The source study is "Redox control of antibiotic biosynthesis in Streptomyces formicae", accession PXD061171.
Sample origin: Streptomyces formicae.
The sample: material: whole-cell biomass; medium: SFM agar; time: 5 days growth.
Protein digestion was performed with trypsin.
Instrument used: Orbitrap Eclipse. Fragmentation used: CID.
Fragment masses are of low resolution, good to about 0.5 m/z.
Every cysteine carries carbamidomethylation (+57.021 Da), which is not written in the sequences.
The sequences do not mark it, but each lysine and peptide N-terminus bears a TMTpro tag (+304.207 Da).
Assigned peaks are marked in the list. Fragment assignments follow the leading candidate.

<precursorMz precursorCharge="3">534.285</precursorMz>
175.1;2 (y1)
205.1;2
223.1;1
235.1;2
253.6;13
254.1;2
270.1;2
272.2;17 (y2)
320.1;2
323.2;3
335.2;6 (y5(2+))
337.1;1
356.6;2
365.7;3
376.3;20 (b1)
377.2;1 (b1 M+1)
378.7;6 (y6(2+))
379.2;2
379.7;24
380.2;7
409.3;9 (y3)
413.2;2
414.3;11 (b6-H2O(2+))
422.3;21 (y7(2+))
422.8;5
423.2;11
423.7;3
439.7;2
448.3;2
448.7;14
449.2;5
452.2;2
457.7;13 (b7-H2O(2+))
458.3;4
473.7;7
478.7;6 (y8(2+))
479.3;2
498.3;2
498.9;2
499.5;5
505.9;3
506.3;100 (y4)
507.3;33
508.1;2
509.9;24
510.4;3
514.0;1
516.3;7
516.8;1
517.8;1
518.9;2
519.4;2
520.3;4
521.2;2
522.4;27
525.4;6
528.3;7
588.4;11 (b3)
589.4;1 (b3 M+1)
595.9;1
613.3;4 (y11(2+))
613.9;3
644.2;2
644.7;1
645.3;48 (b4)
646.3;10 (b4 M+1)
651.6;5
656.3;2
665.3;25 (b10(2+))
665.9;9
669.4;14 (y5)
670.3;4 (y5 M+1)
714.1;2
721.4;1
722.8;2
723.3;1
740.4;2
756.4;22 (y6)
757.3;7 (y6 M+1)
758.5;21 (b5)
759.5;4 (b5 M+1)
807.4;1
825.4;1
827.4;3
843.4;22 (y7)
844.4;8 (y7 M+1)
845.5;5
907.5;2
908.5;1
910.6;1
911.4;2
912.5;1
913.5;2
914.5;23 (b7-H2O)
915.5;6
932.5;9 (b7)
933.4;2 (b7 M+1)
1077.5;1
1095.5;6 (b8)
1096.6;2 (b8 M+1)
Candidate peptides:
- APN(+0.98)GLSSYPHPR (98%)
Modified residues: deamidation on N3
Chemical formula: C65[13C]7H110N18[15N]2O21
Bond coverage: 10 of 11
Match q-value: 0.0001
Protein: Pyruvate dehydrogenase E1 component (KY5_2447, A0A291Q7I9)
Protein positions: 185-196
Taxon: Streptomyces formicae
Residues the ladder does not order: P2-N3